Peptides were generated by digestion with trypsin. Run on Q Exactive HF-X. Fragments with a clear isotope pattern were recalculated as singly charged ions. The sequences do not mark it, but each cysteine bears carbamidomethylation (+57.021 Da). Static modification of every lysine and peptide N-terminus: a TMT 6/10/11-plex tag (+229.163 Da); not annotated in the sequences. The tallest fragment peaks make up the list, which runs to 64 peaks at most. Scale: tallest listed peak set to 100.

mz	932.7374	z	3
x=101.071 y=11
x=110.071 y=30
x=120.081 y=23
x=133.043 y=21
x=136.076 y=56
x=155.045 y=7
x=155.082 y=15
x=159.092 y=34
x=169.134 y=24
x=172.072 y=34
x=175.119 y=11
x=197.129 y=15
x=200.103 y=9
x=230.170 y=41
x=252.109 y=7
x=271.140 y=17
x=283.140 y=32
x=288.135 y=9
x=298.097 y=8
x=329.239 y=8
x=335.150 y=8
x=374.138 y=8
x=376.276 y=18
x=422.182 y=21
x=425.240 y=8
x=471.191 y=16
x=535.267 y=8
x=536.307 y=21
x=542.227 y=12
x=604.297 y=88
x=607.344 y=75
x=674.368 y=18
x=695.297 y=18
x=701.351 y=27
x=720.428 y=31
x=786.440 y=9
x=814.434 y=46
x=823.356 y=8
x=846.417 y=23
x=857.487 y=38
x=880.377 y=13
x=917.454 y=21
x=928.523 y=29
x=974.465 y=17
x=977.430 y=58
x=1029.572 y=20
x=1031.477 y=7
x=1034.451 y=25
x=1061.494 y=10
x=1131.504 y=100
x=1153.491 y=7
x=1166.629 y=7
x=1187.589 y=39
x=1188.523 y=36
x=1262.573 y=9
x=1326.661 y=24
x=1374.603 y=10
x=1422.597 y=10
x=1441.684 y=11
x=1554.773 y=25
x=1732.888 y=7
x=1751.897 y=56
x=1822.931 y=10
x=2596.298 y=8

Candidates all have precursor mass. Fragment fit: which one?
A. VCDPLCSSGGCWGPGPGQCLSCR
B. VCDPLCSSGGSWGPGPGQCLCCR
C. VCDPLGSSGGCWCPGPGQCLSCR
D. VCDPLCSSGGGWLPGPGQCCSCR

Candidate A. Count of matched b and y ions: 20 for A, 9 for B, 14 for C and 10 for D.

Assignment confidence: 99%
Ions assigned:
y(10)	1131.504
b(3)	604.297
y(8)	977.430
b(5)	814.434
cleaved tag	230.170
y(11)	1188.523
immonium W	159.092
int PGQ	283.140
b(4)	701.351
y(9)	1034.451
immonium C(cam)	133.043
y(3)	422.182
y(5)	695.297
b(6)	974.465
y(7)	880.377
immonium Q	101.071
y(1)	175.119
y(12)	1374.603
b(7)	1061.494
b(11)	1422.597
b(10)	1262.573
a(5)	786.440
y(6)	823.356
y(4)	535.267
b(1)	329.239
y(2)	335.150